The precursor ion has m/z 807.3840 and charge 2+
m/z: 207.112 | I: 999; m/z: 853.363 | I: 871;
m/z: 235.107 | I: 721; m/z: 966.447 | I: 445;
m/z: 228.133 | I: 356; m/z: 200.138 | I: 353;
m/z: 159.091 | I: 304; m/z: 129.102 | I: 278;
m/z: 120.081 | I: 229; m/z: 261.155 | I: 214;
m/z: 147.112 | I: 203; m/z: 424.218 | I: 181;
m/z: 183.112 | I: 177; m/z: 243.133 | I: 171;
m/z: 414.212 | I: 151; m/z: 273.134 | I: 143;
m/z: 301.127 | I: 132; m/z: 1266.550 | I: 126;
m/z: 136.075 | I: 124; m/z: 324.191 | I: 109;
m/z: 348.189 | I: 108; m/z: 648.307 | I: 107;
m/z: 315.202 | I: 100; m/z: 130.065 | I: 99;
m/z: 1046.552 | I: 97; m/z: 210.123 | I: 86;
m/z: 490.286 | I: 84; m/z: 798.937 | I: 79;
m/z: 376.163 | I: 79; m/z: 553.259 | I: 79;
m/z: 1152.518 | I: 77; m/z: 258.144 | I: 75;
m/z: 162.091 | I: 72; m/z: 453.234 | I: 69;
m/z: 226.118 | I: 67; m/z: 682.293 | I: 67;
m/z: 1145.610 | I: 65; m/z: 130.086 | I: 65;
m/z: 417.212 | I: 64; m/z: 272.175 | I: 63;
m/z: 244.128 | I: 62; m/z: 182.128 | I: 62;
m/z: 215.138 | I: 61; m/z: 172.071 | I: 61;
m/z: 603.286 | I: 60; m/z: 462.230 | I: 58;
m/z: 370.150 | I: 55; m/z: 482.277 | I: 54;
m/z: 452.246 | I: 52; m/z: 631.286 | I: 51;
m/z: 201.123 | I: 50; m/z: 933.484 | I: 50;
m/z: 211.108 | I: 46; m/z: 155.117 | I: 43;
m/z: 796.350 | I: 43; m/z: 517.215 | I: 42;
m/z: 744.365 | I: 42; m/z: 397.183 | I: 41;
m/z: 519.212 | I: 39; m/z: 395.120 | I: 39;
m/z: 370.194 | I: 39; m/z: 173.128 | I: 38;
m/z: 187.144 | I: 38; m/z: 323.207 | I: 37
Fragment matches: 147.11 -> y1; 261.16 -> y2; 424.22 -> y3; 553.26 -> y4; 682.29 -> y5; 796.35 -> y6; 853.36 -> y7; 966.45 -> y8; 1152.52 -> y9; 1266.55 -> y10; 235.11 -> b2; 348.19 -> b3; 462.23 -> b4; 648.31 -> b5; 129.10 -> y1-18; 130.09 -> y1-17; 244.13 -> y2-17; 631.29 -> b5-17; 744.37 -> b6-17; 207.11 -> a2; 172.07 -> internal GN; 200.14 -> internal IN-28; 228.13 -> internal IN; 273.13 -> internal NW-28; 301.13 -> internal NW; 414.21 -> internal INW; 120.08 -> immonium F; 136.08 -> immonium Y; 159.09 -> immonium W
Best match: SFINWIGNEEYNK (confidence 99%)
Modifications: none
Calculated monoisotopic mass: 1612.7522 Da
Error: +0.8 ppm
Share of listed intensity explained: 73%
Cleavages seen: 11 of 12
Protein: Phosphomannomutase (DASC09_009370, A0AAV5QFT5)
Precursor neutral mass: 1612.753 Da
Specificity: one end was not made by the enzyme
Order not fixed by the main ion series: S1-F2

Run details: Species sampled: Saccharomycopsis capsularis. Sample details: strain: NRRL Y-17639; genotype: tRNA-Leu(CAG) deletion; material: cells; treatment: sporulation condition; medium: YM agar; time: 24 days at 25 °C. The peptides come from proteins digested with trypsin. For these measurements the instrument was Q Exactive. Multiply charged fragments may be listed at their singly charged m/z, since the data were charge-deconvoluted.